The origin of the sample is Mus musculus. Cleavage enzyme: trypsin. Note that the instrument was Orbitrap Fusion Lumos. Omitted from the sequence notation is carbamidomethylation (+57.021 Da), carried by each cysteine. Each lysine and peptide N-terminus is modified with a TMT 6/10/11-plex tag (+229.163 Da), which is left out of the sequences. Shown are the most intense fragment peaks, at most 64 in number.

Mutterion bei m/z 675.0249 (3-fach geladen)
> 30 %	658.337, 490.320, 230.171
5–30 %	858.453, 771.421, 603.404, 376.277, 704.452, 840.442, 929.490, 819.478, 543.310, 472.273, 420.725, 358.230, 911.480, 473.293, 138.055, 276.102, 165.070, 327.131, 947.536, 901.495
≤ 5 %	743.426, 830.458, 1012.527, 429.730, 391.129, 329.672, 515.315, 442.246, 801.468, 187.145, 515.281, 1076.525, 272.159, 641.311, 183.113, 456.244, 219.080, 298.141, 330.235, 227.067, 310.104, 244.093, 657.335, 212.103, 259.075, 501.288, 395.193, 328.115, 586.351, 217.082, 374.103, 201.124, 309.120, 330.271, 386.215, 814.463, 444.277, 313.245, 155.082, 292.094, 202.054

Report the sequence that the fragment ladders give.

The precursor m/z of 675.0249 at charge 3+ translates to a neutral mass of 2022.053 Da.

With water plus a proton (19.018) as the starting point, the y ladder from the C-terminus reads:
y1 376.277: +357.259 = K(+229.16)
y2 490.320: +114.043 = N
y3 603.404: +113.084 = L/I
y4 704.452: +101.048 = T
y5 819.478: +115.026 = D
y6 947.536: +128.058 = Q
Gap from the last y ion to MH+: 1075.52 = unidentified residues

Beginning at a proton (1.007), read the b ions from the N-terminus:
b1 358.230: +357.223 = Q with the terminal +229.16
b2 472.273: +114.043 = N
b3 543.310: +71.037 = A
b4 658.337: +115.027 = D
b5 771.421: +113.084 = L/I
b6 858.453: +87.032 = S
b7 929.490: +71.037 = A
b8 1076.525: +147.035 = M(+15.99)

Sequence matched: QNADISAM[Oxidation]QDTINK (theoretical mass 2022.046 Da). The steps do not tell L from I, so the letters chosen there are not shown by the ladders.

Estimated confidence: 0.99
Peaks accounted for: 376.277: y1 | 490.320: y2 | 603.404: y3 | 704.452: y4 | 819.478: y5 | 947.536: y6 | 358.230: b1 | 472.273: b2 | 543.310: b3 | 658.337: b4 | 771.421: b5 | 858.453: b6 | 929.490: b7 | 1076.525: b8 | 473.293: y2-NH3 | 801.468: y5-H2O | 641.311: b4-NH3 | 840.442: b6-H2O | 911.480: b7-H2O | 1012.527: b8-CH4SO | 330.235: a1 | 444.277: a2 | 515.315: a3 | 743.426: a5 | 830.458: a6 | 901.495: a7 | 183.113: internal IS-H2O | 201.124: internal IS | 217.082: internal DT | 219.080: internal AM[Oxidation] | 244.093: internal QD | 272.159: internal ISA | 276.102: internal M[Oxidation]Q | 391.129: internal M[Oxidation]QD | 230.171: tag ion